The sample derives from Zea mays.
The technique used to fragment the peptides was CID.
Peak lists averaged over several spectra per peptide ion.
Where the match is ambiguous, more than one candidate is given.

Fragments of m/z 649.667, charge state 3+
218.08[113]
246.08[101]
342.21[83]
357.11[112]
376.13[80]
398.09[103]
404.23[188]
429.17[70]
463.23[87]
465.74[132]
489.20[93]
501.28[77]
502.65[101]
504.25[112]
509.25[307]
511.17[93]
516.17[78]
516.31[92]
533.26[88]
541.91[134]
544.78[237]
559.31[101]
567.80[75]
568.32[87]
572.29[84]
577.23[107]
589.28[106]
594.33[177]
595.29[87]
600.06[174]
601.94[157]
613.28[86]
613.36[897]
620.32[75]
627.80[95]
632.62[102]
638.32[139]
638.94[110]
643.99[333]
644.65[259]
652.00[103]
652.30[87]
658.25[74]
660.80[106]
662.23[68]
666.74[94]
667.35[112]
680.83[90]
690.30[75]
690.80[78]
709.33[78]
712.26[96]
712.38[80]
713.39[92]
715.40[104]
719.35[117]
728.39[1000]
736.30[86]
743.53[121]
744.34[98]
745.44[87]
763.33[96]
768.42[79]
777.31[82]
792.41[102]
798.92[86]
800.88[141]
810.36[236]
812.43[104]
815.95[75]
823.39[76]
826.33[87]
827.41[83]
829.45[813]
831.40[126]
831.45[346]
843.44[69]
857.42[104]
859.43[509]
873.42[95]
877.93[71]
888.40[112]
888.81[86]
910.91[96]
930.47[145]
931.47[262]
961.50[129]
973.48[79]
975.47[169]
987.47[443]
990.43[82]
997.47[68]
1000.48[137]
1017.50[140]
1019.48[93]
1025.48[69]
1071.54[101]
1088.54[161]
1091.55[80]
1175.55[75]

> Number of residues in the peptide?
18 residues in total.

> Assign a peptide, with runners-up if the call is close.
KVC[+57.0215]IITNMGAMDPLGAQK (confidence 99%)

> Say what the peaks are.
246.08	internal NM
465.74	y9^2
501.28	b4
509.25	b9^2
516.31	y5
544.78	b10^2
613.36	y6
643.99	parent-NH3^3
715.40	b6
728.39	y7
812.43	b7-NH3
829.45	b7
859.43	y8
930.47	y9
987.47	y10
1000.48	b9-NH3
1017.50	b9
1071.54	b10-NH3
1088.54	b10

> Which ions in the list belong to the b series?
b4, b6, b7, b9 and b10.